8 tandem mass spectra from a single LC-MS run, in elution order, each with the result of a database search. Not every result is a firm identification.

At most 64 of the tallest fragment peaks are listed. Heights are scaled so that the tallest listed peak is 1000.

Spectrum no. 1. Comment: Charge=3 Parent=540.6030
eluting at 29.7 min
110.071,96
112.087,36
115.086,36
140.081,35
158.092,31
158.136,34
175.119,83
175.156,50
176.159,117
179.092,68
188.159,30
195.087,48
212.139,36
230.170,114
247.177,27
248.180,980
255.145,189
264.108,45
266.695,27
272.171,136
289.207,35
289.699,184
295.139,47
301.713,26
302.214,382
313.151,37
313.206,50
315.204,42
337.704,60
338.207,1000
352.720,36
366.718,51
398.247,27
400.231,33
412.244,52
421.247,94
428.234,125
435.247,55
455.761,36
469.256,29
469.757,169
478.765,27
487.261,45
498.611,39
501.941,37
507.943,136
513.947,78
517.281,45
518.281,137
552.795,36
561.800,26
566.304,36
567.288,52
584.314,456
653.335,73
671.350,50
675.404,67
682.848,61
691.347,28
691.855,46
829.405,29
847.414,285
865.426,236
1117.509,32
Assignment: not identified
Precursor neutral mass: 1618.787 Da

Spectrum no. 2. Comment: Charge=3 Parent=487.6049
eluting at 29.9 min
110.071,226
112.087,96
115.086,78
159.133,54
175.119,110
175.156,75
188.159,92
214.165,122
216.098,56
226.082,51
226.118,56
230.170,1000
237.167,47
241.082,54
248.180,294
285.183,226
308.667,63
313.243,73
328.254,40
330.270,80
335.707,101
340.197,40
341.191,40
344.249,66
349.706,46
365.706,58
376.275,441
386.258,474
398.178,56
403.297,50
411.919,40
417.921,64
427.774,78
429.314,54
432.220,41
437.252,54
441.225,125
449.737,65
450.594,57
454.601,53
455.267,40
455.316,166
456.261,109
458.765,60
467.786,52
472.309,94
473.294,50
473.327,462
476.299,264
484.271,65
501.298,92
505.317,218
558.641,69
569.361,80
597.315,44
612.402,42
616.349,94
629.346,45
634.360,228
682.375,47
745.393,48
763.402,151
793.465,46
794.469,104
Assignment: no confident match
Precursor neutral mass: 1459.793 Da

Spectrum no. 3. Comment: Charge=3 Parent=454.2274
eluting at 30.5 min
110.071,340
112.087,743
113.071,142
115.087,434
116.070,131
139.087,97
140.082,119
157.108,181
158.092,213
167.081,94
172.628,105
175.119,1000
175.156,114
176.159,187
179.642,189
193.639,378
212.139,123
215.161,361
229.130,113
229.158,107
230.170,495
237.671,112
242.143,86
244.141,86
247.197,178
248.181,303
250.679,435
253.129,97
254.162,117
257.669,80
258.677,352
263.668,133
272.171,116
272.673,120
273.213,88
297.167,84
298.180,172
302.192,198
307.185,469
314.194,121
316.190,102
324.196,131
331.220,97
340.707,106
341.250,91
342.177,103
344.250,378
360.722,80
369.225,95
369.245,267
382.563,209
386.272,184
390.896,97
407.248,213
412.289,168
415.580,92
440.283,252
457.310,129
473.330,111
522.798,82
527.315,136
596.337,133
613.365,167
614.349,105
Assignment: unassigned
Precursor neutral mass: 1359.660 Da

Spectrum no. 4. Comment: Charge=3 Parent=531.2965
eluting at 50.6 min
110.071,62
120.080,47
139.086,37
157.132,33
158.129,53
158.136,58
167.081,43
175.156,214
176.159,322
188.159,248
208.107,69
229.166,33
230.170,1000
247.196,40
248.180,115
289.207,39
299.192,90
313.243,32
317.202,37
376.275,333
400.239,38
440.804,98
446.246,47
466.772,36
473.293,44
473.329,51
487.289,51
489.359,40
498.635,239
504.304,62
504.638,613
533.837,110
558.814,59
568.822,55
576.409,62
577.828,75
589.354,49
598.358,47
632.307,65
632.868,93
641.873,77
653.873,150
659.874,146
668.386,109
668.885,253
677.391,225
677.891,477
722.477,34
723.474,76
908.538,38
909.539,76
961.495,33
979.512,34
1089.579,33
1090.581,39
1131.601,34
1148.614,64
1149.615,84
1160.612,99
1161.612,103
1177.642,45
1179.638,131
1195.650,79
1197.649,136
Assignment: no peptide assigned
Precursor neutral mass: 1590.868 Da

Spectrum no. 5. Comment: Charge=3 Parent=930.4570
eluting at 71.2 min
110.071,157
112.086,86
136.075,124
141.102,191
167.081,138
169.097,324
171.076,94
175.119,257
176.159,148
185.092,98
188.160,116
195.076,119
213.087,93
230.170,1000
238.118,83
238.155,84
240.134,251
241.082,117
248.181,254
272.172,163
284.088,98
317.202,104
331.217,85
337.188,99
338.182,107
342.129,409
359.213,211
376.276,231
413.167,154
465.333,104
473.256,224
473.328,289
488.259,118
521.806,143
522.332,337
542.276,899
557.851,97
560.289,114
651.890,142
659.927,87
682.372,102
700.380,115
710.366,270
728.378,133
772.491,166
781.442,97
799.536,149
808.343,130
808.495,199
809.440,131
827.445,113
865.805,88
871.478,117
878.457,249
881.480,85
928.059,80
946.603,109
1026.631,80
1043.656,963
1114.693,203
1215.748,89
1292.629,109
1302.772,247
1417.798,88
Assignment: (tmt)-ENSPAVS(ph)PT(ph)TNSTAPFGLK(tmt)PR (prob. 40%); (tmt)-ENSPAVS(ph)PTT(ph)NSTAPFGLK(tmt)PR (prob. 30%); (tmt)-ENS(ph)PAVS(ph)PTTNSTAPFGLK(tmt)PR (prob. 15%); (tmt)-ENSPAVSPT(ph)T(ph)NSTAPFGLK(tmt)PR (prob. 5%)
Precursor neutral mass: 2788.349 Da
Fragment ions, taking the likeliest candidate: {"175.119": "y1", "272.172": "y2", "799.536": "y5", "946.603": "y6", "1043.656": "y7", "522.332": "y7^2", "1114.693": "y8", "557.851": "y8^2", "1215.748": "y9", "1302.772": "y10", "651.890": "y10^2", "359.213": "b1", "473.256": "b2", "560.289": "b3", "728.378": "b5", "827.445": "b6", "1026.631": "y7-NH3", "542.276": "b3-H2O", "710.366": "b5-H2O", "809.440": "b6-H2O", "331.217": "a1", "700.380": "a5", "141.102": "internal-PA-CO", "167.081": "internal-SP-H2O", "169.097": "internal-PA", "185.092": "internal-SP", "772.491": "internal-PFGLK(tmt)", "112.086": "R-NH3 immonium", "230.170": "cleaved tag"}

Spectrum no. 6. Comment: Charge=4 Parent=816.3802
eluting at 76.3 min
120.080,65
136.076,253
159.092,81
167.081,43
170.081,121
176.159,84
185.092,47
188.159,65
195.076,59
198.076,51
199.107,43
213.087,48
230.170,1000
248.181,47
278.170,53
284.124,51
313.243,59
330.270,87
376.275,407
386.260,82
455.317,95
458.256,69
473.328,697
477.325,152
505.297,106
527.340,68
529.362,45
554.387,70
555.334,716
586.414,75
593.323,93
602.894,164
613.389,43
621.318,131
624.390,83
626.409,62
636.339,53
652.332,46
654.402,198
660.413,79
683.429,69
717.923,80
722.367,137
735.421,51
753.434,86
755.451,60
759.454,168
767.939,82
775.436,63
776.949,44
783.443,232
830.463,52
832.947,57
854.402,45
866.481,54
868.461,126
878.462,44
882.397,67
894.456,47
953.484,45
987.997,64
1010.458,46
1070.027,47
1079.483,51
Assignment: unidentified
Precursor neutral mass: 3261.492 Da

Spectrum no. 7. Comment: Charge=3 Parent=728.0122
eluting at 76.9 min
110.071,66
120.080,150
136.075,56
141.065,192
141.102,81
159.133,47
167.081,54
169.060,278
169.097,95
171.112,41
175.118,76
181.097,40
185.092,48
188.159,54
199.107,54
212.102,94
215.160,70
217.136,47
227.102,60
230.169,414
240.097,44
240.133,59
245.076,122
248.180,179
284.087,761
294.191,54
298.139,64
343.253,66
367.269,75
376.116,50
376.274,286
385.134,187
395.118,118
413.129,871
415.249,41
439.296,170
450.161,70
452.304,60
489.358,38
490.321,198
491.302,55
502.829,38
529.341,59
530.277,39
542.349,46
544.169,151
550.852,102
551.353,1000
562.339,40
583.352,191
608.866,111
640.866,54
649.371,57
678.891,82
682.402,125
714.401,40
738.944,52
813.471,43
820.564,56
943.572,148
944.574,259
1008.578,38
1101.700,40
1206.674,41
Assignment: (ac)-S(ph)GDEMIFDPTM(ox)SK(tmt)K(tmt) (prob. 99%)
Modifications: acetylation on the N-terminus, phosphorylation on S1, oxidation on M11, a TMT 6/10/11-plex tag on K13 and a TMT 6/10/11-plex tag on K14 | Chemical formula: C85[13C]8H151N18[15N]2O33PS2 | Precursor neutral mass: 2181.015 Da
Fragment ions: {"376.274": "y1", "367.269": "y2^2", "820.564": "y3", "583.352": "y6^2", "640.866": "y7^2", "714.401": "y8^2", "1101.700": "y6-CH4SO", "551.353": "y6-CH4SO^2", "608.866": "y7-CH4SO^2", "682.402": "y8-CH4SO^2", "169.060": "b2-H3PO4", "284.087": "b3-H3PO4", "413.129": "b4-H3PO4", "544.169": "b5-H3PO4", "376.116": "internal-DEM", "120.080": "F immonium", "230.169": "cleaved tag"}

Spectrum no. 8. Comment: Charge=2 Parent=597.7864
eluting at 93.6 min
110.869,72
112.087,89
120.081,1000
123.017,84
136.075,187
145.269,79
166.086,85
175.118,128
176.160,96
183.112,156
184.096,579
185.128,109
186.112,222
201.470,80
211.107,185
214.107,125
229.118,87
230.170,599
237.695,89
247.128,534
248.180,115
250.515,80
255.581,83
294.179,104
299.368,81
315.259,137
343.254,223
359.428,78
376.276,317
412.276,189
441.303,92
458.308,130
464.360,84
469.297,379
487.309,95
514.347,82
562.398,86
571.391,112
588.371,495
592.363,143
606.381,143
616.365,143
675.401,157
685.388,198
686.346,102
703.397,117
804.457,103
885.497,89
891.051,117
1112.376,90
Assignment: unknown
Precursor neutral mass: 1193.558 Da

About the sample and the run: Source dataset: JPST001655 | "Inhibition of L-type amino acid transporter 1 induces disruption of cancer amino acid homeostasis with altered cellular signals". Species: Homo sapiens. Enzymatic digestion was performed using trypsin. The peptides were measured on Q Exactive.